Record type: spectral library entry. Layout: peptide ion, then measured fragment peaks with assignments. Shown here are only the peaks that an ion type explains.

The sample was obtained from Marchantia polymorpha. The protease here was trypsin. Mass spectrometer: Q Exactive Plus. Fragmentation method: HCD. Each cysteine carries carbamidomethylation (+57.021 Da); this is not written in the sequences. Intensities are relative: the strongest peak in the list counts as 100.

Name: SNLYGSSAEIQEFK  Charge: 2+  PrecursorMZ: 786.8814
101.071 5 immonium Q
120.081 6 immonium F
129.102 10 y(1)-H2O
130.086 7 y(1)-NH3
136.075 25 immonium Y
147.113 11 y(1)
185.055 3 b(2)-NH3
201.086 5 internal AE
202.082 100 b(2)
228.134 5 internal NL
277.155 4 y(2)-NH3
287.170 6 a(3)
294.181 7 y(2)
315.165 40 b(3)
405.214 4 y(3)-H2O
534.253 4 y(4)-NH3
551.279 12 y(4)
664.368 10 y(5)
793.398 5 y(6)
864.438 9 y(7)
951.474 15 y(8)
1038.513 11 y(9)
1077.522 4 y(10)-H2O
1095.526 62 y(10)
1258.593 39 y(11)
Confidence in the match: 0.99